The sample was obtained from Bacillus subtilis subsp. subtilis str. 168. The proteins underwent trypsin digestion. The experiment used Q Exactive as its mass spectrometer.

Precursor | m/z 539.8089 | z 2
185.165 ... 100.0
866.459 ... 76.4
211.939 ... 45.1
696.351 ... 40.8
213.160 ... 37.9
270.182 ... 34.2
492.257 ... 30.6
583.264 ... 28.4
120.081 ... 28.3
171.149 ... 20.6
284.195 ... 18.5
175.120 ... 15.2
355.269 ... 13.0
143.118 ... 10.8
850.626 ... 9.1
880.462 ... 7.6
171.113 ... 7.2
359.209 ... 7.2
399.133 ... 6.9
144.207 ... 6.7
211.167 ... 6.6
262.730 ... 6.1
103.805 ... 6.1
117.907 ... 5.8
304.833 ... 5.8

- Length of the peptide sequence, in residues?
  Number of residues: 9.

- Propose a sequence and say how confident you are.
  VLGIIYMNR
Reliability: very strong

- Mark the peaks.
  175.120: y1 | 583.264: y4 | 696.351: y5 | 866.459: y7 | 213.160: b2 | 270.182: b3 | 185.165: a2 | 143.118: internal-LG-CO | 171.113: internal-LG | 284.195: internal-LGI

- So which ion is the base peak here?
  The ion a2 accounts for m/z 185.165: the first 2 residues (VL), charge 1+, minus CO.

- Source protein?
  Putative HTH-type transcriptional regulator YvaV (yvaV, C0SPB8), residues 36 to 44; the same sequence is also encoded elsewhere (other genes: 1).

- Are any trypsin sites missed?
  No site was missed.